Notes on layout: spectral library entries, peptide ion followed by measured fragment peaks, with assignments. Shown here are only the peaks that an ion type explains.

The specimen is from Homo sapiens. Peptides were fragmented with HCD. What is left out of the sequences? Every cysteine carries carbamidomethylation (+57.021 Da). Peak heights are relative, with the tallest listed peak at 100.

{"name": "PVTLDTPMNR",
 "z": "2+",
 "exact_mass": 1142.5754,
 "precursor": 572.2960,
 "mzs": [169.134, 197.129, 280.165, 298.177, 393.252, 517.257, 526.289, 563.292, 563.793, 618.302, 733.332, 846.410, 930.429, 947.462],
 "intensities": [44, 54, 6, 24, 6, 18, 9, 26, 27, 38, 39, 7, 5, 100],
 "assignment": ["a2", "b2", "b3-H2O", "b3", "b4-H2O", "y4", "b5", "precursor-H2O^2+", "precursor-H2O^2+ iso1", "y5", "y6", "y7", "y8-NH3", "y8"]}
Confidence in the match: very strong

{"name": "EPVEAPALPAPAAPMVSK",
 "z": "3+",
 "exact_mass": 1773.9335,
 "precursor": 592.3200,
 "mzs": [129.103, 130.087, 147.114, 234.147, 240.136, 282.184, 300.159, 308.165, 326.173, 328.169, 333.215, 337.190, 397.209, 400.726, 415.204, 437.206, 468.234, 508.242, 526.254, 543.297, 561.311, 567.300, 605.302, 632.350, 676.337, 694.346, 703.385, 800.440, 807.430, 968.522],
 "intensities": [18, 6, 5, 16, 47, 14, 28, 5, 15, 24, 15, 5, 17, 11, 12, 19, 11, 29, 21, 5, 84, 23, 5, 48, 14, 40, 45, 100, 62, 19],
 "assignment": ["y1-H2O", "y1-NH3", "y1", "y2", "internal-APA", "internal-PAL", "internal-VEA", "b3-H2O", "b3", "internal-PMV", "y3", "internal-PAPA", "internal-PVEA", "y8^2+", "internal-PMVS", "b4-H2O", "internal-PAAPM", "b5-H2O", "b5", "y5-H2O", "y5", "internal-PAAPMV", "b6-H2O", "y6", "b7-H2O", "b7", "y7", "y8", "b8", "y10"]}
Confidence in the match: very strong

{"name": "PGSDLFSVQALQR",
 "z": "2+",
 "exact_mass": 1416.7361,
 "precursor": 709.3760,
 "mzs": [101.071, 120.081, 127.087, 155.081, 175.119, 214.118, 242.113, 286.150, 303.176, 339.130, 357.140, 442.229, 452.213, 470.225, 487.300, 589.295, 615.358, 617.289, 700.362, 714.421, 801.455, 948.524, 1061.609, 1263.666, 1320.681],
 "intensities": [10, 29, 13, 39, 43, 8, 30, 10, 13, 29, 90, 32, 9, 26, 18, 13, 33, 10, 9, 22, 91, 100, 32, 15, 25],
 "assignment": ["immonium Q", "immonium F", "a2", "b2", "y1", "a3", "b3", "y2-NH3", "y2", "b4-H2O", "b4", "a5", "b5-H2O", "b5", "y4", "a6", "y5", "b6", "precursor-H2O^2+", "y6", "y7", "y8", "y9", "y11", "y12"]}
Confidence in the match: very strong

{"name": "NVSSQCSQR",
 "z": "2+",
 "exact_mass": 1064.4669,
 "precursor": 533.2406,
 "mzs": [101.071, 112.087, 147.076, 158.092, 169.097, 175.072, 175.119, 186.123, 187.107, 197.092, 214.118, 216.098, 283.141, 284.122, 286.151, 301.151, 303.178, 330.648, 373.184, 376.128, 390.209, 463.163, 550.241, 661.272, 678.299, 748.309, 765.330, 834.355, 835.334, 852.361, 951.431],
 "intensities": [3, 2, 1, 2, 17, 1, 13, 92, 1, 3, 20, 2, 2, 2, 2, 3, 2, 2, 2, 1, 6, 1, 10, 3, 8, 1, 22, 4, 5, 100, 1],
 "assignment": ["immonium Q", "immonium R-NH3", "internal-SS-CO", "y1-NH3", "internal-VS-H2O", "internal-SS", "y1", "a2", "internal-VS", "b2-NH3", "b2", "internal-SQ", "b3-H2O", "b3-NH3", "y2-NH3", "b3", "y2", "y5-H2O^2+", "y3-NH3", "internal-SQC", "y3", "internal-SSQC", "y4", "y5-NH3", "y5", "y6-NH3", "y6", "y7-H2O", "y7-NH3", "y7", "y8"]}
Confidence in the match: very strong